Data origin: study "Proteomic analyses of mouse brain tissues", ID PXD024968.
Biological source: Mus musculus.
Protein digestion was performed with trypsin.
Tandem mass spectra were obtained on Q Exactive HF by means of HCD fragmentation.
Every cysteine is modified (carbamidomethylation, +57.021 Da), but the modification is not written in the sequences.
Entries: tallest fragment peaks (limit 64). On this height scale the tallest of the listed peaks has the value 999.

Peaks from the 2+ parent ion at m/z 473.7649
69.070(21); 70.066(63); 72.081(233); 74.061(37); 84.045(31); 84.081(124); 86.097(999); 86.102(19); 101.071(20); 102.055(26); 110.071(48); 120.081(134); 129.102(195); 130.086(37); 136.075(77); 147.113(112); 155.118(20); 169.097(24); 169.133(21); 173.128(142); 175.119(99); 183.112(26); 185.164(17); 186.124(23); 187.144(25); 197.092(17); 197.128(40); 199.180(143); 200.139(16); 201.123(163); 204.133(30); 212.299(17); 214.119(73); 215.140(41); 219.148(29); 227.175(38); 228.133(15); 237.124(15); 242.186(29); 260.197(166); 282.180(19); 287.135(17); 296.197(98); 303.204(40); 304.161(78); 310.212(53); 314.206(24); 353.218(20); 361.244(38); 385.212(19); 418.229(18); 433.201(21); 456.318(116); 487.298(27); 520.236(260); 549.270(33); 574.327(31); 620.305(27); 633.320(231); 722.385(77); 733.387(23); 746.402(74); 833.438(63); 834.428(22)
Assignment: LSILSEER
Confidence in the match: near certain, 99%
Modifications: none | Molecular formula: C40H71N11O15 | Theoretical neutral mass: 945.5131 Da | Precursor error: +2.3 ppm | Intensity explained: 52% | Bond coverage: 7 of 7 | Protein match: Spectrin alpha chain, non-erythrocytic 1 (Sptan1, P16546) | Species: Mus musculus | Residues the ladder does not order: none
Annotation: 86.097: imm. L/I; 520.236: y4; 633.320: y5; 201.123: b2; 199.180: int IL-CO; 173.128: a2; 175.119: y1; 296.197: b3-H2O; 304.161: y2; 746.402: y6; 833.438: y7; 227.175: int IL; 84.045: imm. E-H2O; 183.112: b2-H2O; 102.055: imm. E; 314.206: b3; 433.201: y3; 287.135: y2-NH3